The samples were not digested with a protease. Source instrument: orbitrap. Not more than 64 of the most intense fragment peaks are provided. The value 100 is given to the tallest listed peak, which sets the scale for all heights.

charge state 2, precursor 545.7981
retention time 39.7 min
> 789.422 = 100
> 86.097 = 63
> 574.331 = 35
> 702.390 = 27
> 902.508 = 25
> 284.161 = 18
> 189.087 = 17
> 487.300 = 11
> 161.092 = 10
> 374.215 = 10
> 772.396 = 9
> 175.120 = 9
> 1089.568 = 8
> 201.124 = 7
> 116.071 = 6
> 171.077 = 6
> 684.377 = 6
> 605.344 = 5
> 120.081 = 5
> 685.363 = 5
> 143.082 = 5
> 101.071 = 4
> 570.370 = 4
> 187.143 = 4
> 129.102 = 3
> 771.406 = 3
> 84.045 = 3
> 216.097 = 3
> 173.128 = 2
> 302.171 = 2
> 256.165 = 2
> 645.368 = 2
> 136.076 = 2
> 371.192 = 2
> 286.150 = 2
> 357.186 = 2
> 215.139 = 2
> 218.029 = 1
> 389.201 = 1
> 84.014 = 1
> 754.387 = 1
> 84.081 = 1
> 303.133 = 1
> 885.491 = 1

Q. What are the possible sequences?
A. STISQSLAQR
Estimated confidence: very high
Competing matches: none in contention

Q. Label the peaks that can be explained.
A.
mz,ion
84.045,imm. Q-NH3
86.097,imm. L/I
101.071,imm. Q
161.092,a2
171.077,b2-H2O
173.128,IS-CO internal
175.120,y1
187.143,TI-CO internal
189.087,b2
201.124,IS internal
215.139,TI internal
216.097,SQ internal
284.161,b3-H2O
286.150,y2-NH3
302.171,b3
303.133,SQS internal
357.186,y3-NH3
371.192,b4-H2O
374.215,y3
389.201,b4
487.300,y4
574.331,y5
684.377,y6-H2O
685.363,y6-NH3
702.390,y6
771.406,y7-H2O
772.396,y7-NH3
789.422,y7
902.508,y8